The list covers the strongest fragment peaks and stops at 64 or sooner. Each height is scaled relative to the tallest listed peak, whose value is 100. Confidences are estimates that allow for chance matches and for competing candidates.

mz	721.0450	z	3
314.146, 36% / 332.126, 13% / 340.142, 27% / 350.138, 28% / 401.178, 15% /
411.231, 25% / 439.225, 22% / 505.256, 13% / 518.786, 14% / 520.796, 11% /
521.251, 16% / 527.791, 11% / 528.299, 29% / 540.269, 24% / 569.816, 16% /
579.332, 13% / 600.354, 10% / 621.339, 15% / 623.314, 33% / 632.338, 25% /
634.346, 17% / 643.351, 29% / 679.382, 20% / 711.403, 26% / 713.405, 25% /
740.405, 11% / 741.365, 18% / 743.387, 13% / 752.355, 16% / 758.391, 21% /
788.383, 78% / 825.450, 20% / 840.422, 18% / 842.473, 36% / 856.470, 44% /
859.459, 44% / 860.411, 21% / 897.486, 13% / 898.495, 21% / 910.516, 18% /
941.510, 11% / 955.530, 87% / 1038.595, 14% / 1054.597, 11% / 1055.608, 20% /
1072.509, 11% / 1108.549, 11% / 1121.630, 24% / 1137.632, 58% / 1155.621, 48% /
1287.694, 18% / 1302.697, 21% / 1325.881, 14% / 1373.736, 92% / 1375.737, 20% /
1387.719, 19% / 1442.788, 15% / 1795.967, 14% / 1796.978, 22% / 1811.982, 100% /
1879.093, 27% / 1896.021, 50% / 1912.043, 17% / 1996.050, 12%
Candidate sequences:
1. [Acetyl]-TGIIKPGM[Oxidation]VVTFAPQNVTTE (speculative, 30%)
Observed mass: 2160.113 Da
Labelled peaks:
- b(17), 1811.982
- b(13), 1373.736
- b(9), 955.530
- y(7), 788.383
- b(11)-H2O, 1137.632
- b(18)-NH3, 1896.021
- b(8), 856.470
- b(12)-NH3++, 643.351
- b(12), 1302.697
- b(11)-NH3++, 569.816
- b(17)-H2O++, 897.486
- b(19)-H2O, 1996.050
- b(10), 1054.597

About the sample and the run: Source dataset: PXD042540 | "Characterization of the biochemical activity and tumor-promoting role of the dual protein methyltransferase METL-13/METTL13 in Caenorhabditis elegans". Sample from Caenorhabditis elegans. The sample was digested using Glu-C.